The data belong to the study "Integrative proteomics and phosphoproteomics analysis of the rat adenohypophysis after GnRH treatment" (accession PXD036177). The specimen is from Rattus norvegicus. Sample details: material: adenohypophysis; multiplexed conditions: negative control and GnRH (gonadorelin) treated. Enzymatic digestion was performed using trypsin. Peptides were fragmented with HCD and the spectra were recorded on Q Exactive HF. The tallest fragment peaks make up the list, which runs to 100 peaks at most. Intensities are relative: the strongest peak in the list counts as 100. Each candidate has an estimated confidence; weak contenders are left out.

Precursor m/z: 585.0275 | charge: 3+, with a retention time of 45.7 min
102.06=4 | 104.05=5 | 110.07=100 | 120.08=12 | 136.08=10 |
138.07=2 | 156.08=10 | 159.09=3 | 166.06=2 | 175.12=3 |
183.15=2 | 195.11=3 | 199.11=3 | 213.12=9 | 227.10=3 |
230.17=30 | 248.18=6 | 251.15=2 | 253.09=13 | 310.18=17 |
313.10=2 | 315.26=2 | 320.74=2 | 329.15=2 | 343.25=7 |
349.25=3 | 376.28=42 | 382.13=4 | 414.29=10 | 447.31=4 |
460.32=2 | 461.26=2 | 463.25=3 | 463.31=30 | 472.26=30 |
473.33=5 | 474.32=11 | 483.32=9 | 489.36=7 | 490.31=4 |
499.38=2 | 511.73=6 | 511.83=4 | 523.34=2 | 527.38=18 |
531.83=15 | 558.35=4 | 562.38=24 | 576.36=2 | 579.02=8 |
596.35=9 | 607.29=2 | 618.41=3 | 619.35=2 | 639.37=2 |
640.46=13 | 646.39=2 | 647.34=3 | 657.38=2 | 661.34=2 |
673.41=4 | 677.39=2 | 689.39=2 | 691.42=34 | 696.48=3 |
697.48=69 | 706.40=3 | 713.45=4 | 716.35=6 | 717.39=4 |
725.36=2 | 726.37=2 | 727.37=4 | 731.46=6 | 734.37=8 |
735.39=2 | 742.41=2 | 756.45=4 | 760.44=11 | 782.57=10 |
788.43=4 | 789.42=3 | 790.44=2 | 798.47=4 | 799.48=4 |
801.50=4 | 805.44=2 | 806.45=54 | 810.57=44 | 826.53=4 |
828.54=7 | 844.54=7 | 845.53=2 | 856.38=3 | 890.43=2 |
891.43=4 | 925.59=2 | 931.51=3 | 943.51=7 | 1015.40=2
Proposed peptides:
  (tmt)-LAILGIHN(deam)EVSK(tmt) [99%]
Chemical formula: C74[13C]8H139N17[15N]2O22; Calculated mass: 1752.0551 Da; Precursor error: +3.2 ppm; Matched intensity: 68%; Backbone bonds with an ion: 11 of 11; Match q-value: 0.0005; Protein match: Alpha-actinin-1 (Actn1, Q9Z1P2); Location: 566-577; Neutral mass: 1752.061 Da
Labelled peaks:
imm. E	102.06
imm. H	110.07
intact tag	230.17
IH internal	251.15
HN(deam) internal	253.09
a1+	315.26
b1+	343.25
y1+	376.28
HN(deam)E internal	382.13
b2+	414.29
y6-H2O++	463.25
y2+	463.31
y6++	472.26
b7++	474.32
a3+	499.38
b3+	527.38
b8++	531.83
y3+	562.38
precursor-H2O+++	579.02
b9++	596.35
b4+	640.46
y4-H2O+	673.41
y4+	691.42
b5+	697.48
a6+	782.57
y5-H2O+	788.43
y5-NH3+	789.42
y5+	806.45
b6+	810.57
y6+	943.51